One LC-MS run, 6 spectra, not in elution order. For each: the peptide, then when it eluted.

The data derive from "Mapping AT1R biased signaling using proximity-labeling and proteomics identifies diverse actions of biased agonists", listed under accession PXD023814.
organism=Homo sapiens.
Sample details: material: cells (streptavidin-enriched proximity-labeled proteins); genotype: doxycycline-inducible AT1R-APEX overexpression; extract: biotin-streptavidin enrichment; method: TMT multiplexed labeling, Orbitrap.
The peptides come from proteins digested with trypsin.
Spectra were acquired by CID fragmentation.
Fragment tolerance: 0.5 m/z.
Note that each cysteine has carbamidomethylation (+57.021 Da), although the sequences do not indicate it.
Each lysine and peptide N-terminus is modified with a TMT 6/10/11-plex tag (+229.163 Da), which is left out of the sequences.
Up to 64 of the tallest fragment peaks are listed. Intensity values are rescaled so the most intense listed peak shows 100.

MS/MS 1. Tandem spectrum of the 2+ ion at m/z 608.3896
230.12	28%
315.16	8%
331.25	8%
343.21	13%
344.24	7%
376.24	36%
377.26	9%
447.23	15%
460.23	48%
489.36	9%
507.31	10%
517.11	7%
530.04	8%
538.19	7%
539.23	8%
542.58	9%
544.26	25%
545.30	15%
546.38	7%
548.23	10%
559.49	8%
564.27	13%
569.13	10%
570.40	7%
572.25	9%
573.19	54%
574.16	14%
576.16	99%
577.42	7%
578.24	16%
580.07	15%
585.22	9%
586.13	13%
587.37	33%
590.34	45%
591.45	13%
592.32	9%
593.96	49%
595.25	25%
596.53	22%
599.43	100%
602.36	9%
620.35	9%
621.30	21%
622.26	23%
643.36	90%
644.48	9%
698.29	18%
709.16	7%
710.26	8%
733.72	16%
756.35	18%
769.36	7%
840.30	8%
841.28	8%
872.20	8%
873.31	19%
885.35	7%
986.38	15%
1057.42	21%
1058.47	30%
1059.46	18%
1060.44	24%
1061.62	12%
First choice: TEIPVAK
Match confidence: 98%
Ions assigned:
| m/z | ion |
|---|---|
| 331.25 | b1 |
| 376.24 | y1 |
| 377.26 | y1 M+1 |
| 447.23 | y2 |
| 460.23 | b2 |
| 573.19 | b3 |
| 574.16 | b3 M+1 |
| 599.43 | prec-H2O++ |
| 643.36 | y4 |
| 644.48 | y4 M+1 |
| 756.35 | y5 |
| 769.36 | b5 |
| 840.30 | b6 |
| 885.35 | y6 |
tR = 28.9 min

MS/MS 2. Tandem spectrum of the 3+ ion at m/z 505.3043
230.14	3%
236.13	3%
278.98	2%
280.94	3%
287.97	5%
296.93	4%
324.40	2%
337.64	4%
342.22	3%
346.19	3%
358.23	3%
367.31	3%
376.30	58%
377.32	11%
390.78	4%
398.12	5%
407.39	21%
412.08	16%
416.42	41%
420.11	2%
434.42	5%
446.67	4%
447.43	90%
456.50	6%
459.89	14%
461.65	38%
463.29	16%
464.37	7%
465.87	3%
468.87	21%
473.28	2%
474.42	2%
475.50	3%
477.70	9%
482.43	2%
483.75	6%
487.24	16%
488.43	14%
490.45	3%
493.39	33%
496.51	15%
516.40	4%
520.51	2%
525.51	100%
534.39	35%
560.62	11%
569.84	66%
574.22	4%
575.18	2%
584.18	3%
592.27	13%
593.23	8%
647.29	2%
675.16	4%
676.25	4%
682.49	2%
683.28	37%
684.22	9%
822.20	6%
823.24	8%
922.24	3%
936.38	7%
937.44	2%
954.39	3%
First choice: QPEVPSSLAK
Match confidence: 99%
Ions assigned:
| m/z | ion |
|---|---|
| 376.30 | y1 |
| 377.32 | y1 M+1 |
| 407.39 | y6-H2O++ |
| 416.42 | y6++ |
| 447.43 | y2 |
| 465.87 | y7++ |
| 468.87 | b7-H2O++ |
| 477.70 | b7++ |
| 525.51 | b8-H2O++ |
| 534.39 | b8++ |
| 560.62 | y3 |
| 569.84 | b9++ |
| 683.28 | b4 |
| 684.22 | b4 M+1 |
tR = 33.7 min

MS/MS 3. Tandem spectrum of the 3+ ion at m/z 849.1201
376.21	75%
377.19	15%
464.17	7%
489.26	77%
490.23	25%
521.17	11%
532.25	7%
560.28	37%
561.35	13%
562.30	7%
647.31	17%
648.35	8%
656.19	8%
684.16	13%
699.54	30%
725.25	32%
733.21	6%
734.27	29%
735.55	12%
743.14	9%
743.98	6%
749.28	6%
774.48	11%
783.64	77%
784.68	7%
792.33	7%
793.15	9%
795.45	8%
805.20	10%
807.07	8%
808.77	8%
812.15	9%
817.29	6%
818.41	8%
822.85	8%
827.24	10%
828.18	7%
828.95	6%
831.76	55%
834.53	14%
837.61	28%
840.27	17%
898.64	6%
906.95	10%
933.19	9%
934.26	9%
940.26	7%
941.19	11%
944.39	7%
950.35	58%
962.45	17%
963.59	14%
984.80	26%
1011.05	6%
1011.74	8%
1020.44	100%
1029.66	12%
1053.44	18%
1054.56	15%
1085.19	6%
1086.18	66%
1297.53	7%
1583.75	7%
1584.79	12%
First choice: VDDFSFIDQTSVLDSSALK
Match confidence: 99%
Ions assigned:
| m/z | ion |
|---|---|
| 376.21 | y1 |
| 377.19 | y1 M+1 |
| 489.26 | y2 |
| 490.23 | y2 M+1 |
| 560.28 | y3 |
| 561.35 | y3 M+1 |
| 647.31 | y4 |
| 648.35 | y4 M+1 |
| 699.54 | b10++ |
| 734.27 | y5 |
| 743.14 | b11++ |
| 783.64 | b12-H2O++ |
| 792.33 | b12++ |
| 793.15 | b5 |
| 906.95 | b14++ |
| 940.26 | b6 |
| 944.39 | y7-H2O |
| 950.35 | b15++ |
| 962.45 | y7 |
| 1020.44 | b17-H2O++ |
| 1053.44 | b7 |
| 1054.56 | b7 M+1 |
| 1583.75 | b12 |
tR = 86.4 min

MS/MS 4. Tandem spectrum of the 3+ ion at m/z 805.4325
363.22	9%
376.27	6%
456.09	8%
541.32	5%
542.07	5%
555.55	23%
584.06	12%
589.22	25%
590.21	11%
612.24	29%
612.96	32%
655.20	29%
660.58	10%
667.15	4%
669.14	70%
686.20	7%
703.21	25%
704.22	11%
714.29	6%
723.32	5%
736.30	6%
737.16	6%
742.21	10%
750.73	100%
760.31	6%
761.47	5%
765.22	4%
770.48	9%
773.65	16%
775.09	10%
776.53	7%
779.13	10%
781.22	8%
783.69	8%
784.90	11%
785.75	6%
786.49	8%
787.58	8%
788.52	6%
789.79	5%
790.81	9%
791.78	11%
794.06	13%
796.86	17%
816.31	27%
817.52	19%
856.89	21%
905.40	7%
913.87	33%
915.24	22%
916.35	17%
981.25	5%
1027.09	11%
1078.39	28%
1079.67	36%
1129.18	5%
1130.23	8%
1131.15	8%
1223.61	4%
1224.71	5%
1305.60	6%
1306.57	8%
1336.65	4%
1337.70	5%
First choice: ERPALNAQGGIYVINPEMGR
Match confidence: 99%
Ions assigned:
| m/z | ion |
|---|---|
| 363.22 | y3 |
| 555.55 | b8++ |
| 584.06 | b9++ |
| 589.22 | y5 |
| 590.21 | y5 M+1 |
| 612.24 | b3 or b10++ |
| 669.14 | b11++ |
| 703.21 | y6 |
| 704.22 | y6 M+1 |
| 750.73 | b12++ |
| 790.81 | b13-H2O++ |
| 816.31 | y7 |
| 856.89 | b14++ |
| 913.87 | b15++ |
| 915.24 | y8 |
| 1078.39 | y9 |
| 1223.61 | b10 |
| 1305.60 | y12 |
| 1336.65 | b11 |
tR = 48.2 min

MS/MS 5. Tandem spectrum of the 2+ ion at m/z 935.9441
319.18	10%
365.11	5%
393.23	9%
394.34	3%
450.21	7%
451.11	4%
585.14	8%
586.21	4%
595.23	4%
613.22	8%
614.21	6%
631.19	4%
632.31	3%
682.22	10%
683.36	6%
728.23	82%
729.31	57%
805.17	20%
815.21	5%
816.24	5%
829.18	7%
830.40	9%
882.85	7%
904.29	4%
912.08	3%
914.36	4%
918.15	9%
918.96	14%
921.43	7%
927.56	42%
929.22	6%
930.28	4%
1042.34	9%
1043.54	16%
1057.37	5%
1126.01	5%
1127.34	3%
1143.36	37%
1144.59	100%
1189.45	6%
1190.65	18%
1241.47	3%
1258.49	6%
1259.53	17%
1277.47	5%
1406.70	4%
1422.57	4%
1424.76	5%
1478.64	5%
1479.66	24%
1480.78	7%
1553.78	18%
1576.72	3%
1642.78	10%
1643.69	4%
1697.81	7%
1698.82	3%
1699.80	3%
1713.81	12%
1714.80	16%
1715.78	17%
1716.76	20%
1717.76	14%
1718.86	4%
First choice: YGYDSNLFSFESGR
Match confidence: 99%
Ions assigned:
| m/z | ion |
|---|---|
| 319.18 | y3 |
| 365.11 | a1 |
| 393.23 | b1 |
| 450.21 | b2 |
| 585.14 | a3 |
| 613.22 | b3 |
| 682.22 | y6 |
| 728.23 | b4 |
| 815.21 | b5 |
| 829.18 | y7 |
| 929.22 | b6 |
| 930.28 | b6 M+1 |
| 1042.34 | b7 |
| 1143.36 | y10 |
| 1189.45 | b8 |
| 1241.47 | y11-NH3 |
| 1259.53 | b9-NH3 |
| 1406.70 | b10-NH3 |
| 1478.64 | y13 |
tR = 56.4 min

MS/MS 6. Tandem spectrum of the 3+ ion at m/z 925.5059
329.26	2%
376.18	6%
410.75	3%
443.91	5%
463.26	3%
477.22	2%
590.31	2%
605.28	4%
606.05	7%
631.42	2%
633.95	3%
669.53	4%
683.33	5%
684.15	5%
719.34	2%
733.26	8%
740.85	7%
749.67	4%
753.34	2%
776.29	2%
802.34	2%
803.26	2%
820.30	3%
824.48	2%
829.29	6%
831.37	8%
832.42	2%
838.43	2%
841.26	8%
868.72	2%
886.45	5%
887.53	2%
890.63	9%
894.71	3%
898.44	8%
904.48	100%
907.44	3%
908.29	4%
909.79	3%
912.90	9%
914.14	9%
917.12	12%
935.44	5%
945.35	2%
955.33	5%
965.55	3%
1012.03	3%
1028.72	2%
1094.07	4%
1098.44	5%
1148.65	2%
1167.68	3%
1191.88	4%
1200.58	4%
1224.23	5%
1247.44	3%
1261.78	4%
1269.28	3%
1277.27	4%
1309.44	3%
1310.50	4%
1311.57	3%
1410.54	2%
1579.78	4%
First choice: VLSKPPEGVVSEVEM(ox)LSSQER
Match confidence: 99%
Ions assigned:
| m/z | ion |
|---|---|
| 605.28 | b7++ |
| 606.05 | y5 |
| 683.33 | b9++ |
| 719.34 | y6 |
| 776.29 | b11++ |
| 841.26 | b12++ |
| 886.45 | b4 |
| 887.53 | b4 M+1 |
| 890.63 | b13++ |
| 965.55 | b5-H2O |
| 1310.50 | y11 |
| 1311.57 | y11 M+1 |
tR = 68.6 min